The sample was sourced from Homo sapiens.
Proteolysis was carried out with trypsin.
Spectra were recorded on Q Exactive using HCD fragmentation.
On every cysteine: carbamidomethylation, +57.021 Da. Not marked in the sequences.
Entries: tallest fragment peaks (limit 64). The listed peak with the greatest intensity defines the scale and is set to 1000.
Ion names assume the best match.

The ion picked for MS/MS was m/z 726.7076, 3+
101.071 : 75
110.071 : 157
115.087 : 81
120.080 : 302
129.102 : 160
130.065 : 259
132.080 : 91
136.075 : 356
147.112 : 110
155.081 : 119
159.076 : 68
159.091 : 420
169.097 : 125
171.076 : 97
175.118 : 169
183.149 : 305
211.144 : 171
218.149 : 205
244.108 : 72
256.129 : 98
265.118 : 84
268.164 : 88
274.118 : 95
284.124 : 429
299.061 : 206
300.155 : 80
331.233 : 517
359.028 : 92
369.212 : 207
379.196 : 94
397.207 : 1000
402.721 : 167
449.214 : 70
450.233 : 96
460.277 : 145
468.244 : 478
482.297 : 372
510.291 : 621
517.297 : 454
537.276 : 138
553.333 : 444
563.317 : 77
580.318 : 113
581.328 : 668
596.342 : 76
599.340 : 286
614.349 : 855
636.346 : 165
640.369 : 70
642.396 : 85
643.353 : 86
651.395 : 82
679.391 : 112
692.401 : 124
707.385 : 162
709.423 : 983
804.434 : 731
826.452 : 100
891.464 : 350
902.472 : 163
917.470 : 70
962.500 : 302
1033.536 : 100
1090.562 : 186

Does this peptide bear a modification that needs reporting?
None.

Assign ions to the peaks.
y1 (175.118), y4 (537.276), y5 (636.346), y6 (707.385), y7 (804.434), y7++ (402.721), y8 (891.464), y9 (962.500), y10 (1033.536), y11 (1090.562), b3 (449.214), b7 (902.472), a2 (265.118), internal ASP (256.129), internal PAV (268.164), immonium Q (101.071), immonium F (120.080), immonium Y (136.075), immonium W (159.091)

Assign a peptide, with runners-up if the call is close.
EYRKPIDWGAASPAVQSFR
Confidence: 99%
Close rivals: none in contention

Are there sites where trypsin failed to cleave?
1 left uncut: after R3.

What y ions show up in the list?
y1, y4, y5, y6, y7, y8, y9, y10 and y11.

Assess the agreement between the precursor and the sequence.
Expected m/z 726.7079; deviation -0.4 ppm.